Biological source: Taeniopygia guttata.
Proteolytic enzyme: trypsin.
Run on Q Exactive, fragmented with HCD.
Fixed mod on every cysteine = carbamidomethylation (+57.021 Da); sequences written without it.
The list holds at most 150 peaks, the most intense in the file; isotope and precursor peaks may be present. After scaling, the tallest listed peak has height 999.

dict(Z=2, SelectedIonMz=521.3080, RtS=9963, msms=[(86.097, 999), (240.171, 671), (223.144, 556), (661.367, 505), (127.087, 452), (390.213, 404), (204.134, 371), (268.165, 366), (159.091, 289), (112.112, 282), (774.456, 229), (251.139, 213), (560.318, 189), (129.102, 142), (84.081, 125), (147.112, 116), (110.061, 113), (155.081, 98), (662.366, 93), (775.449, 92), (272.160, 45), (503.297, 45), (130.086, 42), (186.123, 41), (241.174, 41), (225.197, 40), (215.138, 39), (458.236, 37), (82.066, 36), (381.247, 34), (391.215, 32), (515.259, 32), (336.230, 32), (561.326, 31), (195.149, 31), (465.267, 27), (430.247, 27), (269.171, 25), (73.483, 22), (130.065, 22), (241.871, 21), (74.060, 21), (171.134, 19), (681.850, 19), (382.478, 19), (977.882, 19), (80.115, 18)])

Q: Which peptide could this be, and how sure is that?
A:
1. [Delta:H(2)C(2)]-QLITGLWGK (0.85)

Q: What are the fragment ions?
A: imm(T) (74.060), imm(K-NH3) (84.081), imm(L/I) (86.097), a1 (127.087), y1-H2O (129.102), y1-NH3 (130.086), y1 (147.112), b1 (155.081), imm(W) (159.091), y2-H2O (186.123), y2 (204.134), int. IT (215.138), a2 (240.171), a2 13C (241.174), b2-NH3 (251.139), b2 (268.165), b2 13C (269.171), int. ITG (272.160), b3 (381.247), y3 (390.213), y3 13C (391.215), int. TGLW (458.236), b4-NH3 (465.267), y4 (503.297), y5 (560.318), y5 13C (561.326), y6 (661.367), y6 13C (662.366), y7 (774.456)

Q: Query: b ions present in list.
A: b1, b2 and b3.

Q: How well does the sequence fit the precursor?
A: Against the calculated m/z of 521.3082, the error is -0.4 ppm.

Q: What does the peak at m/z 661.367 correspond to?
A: The m/z 661.367 peak is y6, meaning the last 6 residues (TGLWGK), charge 1+.

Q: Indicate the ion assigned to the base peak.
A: Identity of m/z 86.097: imm(L/I) - the immonium ion of leucine or isoleucine.